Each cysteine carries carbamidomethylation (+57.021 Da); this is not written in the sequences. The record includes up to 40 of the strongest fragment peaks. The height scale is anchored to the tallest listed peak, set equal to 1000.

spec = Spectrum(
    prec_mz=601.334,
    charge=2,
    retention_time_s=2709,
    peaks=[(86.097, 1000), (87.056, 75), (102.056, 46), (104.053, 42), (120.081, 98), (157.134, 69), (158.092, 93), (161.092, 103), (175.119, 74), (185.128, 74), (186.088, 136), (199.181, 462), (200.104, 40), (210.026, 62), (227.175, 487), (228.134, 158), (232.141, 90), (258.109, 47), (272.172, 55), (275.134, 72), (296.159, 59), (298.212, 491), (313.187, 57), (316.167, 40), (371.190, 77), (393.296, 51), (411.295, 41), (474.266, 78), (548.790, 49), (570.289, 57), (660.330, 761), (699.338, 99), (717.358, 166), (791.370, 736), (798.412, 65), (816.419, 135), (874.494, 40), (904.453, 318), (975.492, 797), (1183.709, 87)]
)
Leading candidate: LLALMGELEGR
Estimated probability: 50%
Other contenders: LLAIMGELEGR - 50%
The sequence fits with Ile and with Leu.
Observed mass: 1200.653 Da
Ion assignments, taking the likeliest candidate:
mz,ion
175.12,y1
232.14,y2
474.27,y4
660.33,y6
791.37,y7
904.45,y8
975.49,y9
227.18,b2
298.21,b3
411.30,b4
158.09,y1-NH3
199.18,a2
157.13,int(LA-CO)
185.13,int(LA)
316.17,int(ALM)
86.10,immonium L/I
102.06,immonium E
104.05,immonium M

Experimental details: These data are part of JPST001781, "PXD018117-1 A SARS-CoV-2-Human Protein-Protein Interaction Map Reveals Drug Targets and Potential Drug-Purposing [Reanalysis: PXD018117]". The digestion used trypsin. Spectrometer: Q Exactive Plus.